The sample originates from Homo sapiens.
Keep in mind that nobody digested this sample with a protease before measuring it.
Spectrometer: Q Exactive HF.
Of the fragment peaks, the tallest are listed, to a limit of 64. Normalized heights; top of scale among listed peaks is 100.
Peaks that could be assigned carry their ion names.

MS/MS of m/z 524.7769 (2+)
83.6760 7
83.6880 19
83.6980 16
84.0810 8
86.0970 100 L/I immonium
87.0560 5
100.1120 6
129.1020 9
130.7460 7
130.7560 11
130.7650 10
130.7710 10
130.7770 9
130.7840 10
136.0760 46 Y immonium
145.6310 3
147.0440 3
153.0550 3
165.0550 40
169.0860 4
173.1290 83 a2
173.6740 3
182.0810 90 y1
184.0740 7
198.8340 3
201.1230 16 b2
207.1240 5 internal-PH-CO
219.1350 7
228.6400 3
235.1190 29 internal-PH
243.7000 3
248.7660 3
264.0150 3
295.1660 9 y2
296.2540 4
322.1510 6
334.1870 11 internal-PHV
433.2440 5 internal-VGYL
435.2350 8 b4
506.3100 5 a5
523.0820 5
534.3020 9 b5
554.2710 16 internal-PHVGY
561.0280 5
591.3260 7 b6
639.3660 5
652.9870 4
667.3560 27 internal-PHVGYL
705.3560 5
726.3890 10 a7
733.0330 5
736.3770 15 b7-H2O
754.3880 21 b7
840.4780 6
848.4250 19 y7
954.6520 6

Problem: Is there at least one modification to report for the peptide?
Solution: No modifications to list.

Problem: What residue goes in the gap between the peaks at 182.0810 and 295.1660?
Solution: The spacing of 113.0850 matches leucine or isoleucine (L/I), whose residue mass is 113.0841.

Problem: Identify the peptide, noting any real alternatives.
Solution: SLPHVGYLY - very strong, 99%

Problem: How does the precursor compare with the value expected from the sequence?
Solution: Error in ppm: +0.3 (calculated m/z 524.7767).

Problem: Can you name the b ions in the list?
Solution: b2, b4, b5, b6 and b7.

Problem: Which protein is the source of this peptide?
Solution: BLOC-2 complex member HPS3 (HPS3, Q969F9), residues 347 to 355.